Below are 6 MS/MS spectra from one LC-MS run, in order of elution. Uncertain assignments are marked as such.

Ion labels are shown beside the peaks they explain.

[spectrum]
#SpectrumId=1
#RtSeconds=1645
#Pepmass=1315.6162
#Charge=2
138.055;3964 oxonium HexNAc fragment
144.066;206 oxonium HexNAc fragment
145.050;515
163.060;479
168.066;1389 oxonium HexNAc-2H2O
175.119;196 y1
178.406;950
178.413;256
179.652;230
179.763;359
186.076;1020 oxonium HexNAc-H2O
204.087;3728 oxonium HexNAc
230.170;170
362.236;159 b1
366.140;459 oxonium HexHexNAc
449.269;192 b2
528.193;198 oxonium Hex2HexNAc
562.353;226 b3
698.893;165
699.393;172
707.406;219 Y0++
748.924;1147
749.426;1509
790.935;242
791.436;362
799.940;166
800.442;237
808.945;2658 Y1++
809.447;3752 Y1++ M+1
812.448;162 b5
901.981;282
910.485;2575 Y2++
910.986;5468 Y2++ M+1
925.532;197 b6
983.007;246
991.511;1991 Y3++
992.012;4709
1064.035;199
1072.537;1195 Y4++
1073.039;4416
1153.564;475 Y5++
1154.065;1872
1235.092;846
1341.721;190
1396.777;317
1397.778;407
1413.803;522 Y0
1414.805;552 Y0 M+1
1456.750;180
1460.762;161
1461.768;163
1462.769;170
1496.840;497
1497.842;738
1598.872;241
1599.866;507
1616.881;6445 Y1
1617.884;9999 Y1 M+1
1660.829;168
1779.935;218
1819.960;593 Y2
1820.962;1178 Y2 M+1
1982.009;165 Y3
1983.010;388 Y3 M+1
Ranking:
#1 [+304.2071]-GSLSYLN[+1216.4229]VTR	90%
Formula: C102[13C]7H181N17[15N]2O54; Calculated mass: 2629.2177 Da; Bonds covered: 6 of 9; Taxon: Homo sapiens

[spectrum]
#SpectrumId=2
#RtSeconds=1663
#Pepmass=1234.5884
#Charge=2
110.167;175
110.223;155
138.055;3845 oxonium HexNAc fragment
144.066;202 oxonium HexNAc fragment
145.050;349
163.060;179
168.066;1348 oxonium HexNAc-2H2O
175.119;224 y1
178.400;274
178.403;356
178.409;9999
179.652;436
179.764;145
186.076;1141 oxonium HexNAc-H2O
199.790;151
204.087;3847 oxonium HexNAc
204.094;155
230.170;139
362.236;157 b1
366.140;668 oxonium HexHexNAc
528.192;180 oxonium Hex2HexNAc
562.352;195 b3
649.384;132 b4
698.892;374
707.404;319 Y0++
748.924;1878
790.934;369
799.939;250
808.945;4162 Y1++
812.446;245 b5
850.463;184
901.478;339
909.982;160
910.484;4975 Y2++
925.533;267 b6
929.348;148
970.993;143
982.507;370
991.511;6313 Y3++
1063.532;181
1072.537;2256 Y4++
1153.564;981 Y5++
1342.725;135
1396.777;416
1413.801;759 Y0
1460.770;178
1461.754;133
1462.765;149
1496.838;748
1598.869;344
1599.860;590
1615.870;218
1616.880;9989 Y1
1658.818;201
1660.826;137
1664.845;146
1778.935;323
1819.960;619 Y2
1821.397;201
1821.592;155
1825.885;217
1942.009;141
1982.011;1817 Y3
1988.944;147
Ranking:
#1 [+304.2071]-GSLSYLN[+1054.3700]VTR	90%
Formula: C96[13C]7H171N17[15N]2O49; Calculated mass: 2467.1649 Da; Bonds covered: 6 of 9; Taxon: Homo sapiens

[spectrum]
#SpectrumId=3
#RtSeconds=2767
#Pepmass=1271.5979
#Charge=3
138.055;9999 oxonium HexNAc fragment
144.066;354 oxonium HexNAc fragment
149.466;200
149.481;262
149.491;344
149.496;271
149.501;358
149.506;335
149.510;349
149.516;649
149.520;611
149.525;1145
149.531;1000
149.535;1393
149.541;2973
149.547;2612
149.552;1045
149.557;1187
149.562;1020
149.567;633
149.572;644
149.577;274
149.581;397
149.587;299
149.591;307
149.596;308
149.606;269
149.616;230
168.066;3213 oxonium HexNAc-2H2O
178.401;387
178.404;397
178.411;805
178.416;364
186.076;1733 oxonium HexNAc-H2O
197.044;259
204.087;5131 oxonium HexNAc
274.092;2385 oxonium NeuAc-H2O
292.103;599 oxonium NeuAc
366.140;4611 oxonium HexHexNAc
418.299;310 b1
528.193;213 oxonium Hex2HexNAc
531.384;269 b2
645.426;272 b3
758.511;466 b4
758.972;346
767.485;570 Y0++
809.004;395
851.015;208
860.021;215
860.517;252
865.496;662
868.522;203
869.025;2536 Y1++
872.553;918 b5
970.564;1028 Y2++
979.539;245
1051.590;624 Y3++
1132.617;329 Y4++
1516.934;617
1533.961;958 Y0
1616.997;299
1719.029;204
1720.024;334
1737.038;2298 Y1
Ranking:
#1 [+304.2071]-LLNINPN[+2278.8092]K[+304.2071]	90%
Formula: C144[13C]14H264N20[15N]4O81; Calculated mass: 3811.7628 Da; Bonds covered: 5 of 7; Taxon: Homo sapiens

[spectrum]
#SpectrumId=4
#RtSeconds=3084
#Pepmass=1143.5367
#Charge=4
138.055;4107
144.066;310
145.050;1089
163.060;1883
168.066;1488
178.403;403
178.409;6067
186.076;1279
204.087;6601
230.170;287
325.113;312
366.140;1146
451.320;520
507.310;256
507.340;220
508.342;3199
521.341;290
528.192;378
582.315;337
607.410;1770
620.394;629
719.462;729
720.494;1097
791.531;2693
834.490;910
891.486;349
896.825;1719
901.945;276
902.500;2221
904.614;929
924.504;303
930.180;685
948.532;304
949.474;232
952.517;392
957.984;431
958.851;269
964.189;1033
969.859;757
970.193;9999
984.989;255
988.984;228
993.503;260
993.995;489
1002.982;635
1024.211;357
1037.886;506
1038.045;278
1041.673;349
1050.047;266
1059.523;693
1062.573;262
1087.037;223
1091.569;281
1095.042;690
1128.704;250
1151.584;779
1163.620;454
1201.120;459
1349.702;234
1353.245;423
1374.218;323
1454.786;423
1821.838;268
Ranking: unidentified

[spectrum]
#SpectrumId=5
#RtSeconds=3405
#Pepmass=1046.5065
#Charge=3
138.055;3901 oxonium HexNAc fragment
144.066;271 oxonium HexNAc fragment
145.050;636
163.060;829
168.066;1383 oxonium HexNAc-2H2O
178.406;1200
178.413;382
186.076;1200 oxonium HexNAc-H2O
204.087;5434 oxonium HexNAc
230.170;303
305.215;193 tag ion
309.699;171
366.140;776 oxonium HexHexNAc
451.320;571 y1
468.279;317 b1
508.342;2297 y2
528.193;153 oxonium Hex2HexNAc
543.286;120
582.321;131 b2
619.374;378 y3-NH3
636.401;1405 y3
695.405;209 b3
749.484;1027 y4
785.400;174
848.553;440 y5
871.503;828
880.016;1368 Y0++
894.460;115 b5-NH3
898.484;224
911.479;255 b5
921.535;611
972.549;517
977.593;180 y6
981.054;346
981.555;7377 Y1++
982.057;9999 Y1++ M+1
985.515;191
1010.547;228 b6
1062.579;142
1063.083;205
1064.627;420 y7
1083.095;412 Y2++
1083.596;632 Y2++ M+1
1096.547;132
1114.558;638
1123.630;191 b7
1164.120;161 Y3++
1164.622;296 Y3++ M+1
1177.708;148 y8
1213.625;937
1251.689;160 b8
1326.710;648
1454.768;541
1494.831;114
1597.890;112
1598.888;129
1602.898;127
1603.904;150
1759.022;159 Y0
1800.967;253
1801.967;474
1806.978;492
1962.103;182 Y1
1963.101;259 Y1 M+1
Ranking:
#1 [+304.2071]-YN[+1378.4757]LSEVLQGK[+304.2071]	90%
Formula: C119[13C]14H219N17[15N]4O63; Calculated mass: 3136.4930 Da; Bonds covered: 9 of 9

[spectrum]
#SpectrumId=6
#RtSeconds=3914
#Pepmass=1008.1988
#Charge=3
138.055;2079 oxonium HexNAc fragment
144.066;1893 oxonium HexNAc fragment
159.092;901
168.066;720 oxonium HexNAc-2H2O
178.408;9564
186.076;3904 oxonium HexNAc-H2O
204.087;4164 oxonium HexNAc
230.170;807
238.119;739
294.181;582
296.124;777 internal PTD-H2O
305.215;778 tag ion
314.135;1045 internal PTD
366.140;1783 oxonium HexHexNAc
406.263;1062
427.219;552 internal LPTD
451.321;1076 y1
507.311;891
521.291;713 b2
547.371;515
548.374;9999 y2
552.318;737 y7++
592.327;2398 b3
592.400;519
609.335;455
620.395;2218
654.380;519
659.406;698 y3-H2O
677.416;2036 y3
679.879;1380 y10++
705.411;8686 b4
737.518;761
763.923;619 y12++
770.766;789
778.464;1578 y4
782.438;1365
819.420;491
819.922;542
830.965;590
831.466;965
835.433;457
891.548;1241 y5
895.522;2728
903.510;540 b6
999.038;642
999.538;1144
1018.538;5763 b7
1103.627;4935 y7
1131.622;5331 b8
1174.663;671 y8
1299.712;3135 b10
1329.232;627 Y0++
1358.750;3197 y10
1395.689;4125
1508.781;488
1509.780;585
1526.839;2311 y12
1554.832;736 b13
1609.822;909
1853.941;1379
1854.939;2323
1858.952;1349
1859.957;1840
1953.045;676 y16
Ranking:
#1 [+304.2071]-SEALPTDLPAPSAPDLTEPK[+304.2071] plus O-linked sugar of composition HexNAc1Hex1 (+365.132 Da), site not determined	90%

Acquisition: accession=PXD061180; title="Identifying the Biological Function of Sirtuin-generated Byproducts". The sample material stems from Homo sapiens. Conditions of this sample: strain: HCT116; material: cell lysate; extract: soluble fraction after 48-58 °C heat gradient; multiplexed treatments: water control, O-acetyl-ADP-ribose, ADP-ribose, nicotinamide, NAD, AMP (1 mM each). Proteins were cut into peptides with trypsin. The instrument was Orbitrap Fusion Lumos, and the fragmentation method was HCD.